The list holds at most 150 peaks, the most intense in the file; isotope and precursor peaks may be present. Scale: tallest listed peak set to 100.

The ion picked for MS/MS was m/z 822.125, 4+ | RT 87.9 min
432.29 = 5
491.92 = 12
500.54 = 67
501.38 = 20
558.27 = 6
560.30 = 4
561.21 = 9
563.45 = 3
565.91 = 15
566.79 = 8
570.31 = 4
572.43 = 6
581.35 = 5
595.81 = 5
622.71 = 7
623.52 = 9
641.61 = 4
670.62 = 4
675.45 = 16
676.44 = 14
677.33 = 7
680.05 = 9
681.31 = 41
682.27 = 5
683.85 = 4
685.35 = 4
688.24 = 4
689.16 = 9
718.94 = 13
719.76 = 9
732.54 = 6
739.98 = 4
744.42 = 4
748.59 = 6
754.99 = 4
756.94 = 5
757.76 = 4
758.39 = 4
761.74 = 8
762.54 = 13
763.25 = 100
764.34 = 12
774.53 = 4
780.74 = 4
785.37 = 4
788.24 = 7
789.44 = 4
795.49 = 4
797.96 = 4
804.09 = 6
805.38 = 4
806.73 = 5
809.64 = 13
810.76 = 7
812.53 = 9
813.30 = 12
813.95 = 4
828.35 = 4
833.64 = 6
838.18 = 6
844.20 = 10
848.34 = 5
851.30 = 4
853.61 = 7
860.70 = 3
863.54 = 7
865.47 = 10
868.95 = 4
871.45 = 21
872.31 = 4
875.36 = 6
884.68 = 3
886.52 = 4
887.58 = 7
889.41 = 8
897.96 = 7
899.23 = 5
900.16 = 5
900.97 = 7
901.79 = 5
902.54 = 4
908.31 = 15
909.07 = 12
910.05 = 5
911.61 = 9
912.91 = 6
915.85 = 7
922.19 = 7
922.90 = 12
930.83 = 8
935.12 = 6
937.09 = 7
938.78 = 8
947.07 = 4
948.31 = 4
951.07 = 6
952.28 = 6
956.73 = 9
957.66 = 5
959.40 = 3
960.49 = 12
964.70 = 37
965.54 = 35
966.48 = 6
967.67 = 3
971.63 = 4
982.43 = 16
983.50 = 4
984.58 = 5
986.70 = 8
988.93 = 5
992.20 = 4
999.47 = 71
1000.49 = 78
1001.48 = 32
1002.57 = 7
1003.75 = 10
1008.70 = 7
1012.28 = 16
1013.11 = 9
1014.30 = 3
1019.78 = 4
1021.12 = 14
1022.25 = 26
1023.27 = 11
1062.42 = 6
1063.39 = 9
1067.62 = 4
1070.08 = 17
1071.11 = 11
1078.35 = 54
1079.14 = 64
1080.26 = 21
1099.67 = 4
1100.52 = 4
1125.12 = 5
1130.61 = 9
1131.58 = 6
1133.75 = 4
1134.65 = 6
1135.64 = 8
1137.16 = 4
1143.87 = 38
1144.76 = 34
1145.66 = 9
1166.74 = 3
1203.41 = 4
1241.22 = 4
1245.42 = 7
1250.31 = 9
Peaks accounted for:
432.29	y3 +EQR
561.21	y4 +E
675.45	y5 +N
999.47	y8 +PNL
500.54	y8^2+
1130.61	y9 +M
565.91	y9^2+
805.38	b7
1062.42	b9 +EQ
762.54	b13^2+
844.20	b14^2+ +Y
908.31	b15^2+ +E
964.70	b16^2+ +I
1078.35	b18^2+ +LN
1143.87	b19^2+ +M
1131.58	y9 isotope
Call: ADN[+0.9840]NFNKEQQN[+0.9840]AFYEILNMPNLNEEQR, 15%; else ADNN[+0.9840]FNKEQQN[+0.9840]AFYEILNMPNLNEEQR, 15%; else ADNNFN[+0.9840]KEQQN[+0.9840]AFYEILNMPNLNEEQR, 10%; else ADNNFNKEQ[+0.9840]QN[+0.9840]AFYEILNMPNLNEEQR, 10%; else another sequence or form, 50%
Positional isomers that this scan does not fully resolve.
Measured neutral mass: 3284.471 Da

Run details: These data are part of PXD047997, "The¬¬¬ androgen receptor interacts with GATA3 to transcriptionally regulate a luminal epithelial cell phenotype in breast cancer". Sample: Homo sapiens. Recorded for this sample: material: breast cancer cell line chromatin; extract: chromatin immunoprecipitation (RIME). The digestion used trypsin. Instrument: LTQ Orbitrap Velos, CID. Fragments were measured at unit resolution, so match them within 0.5 m/z.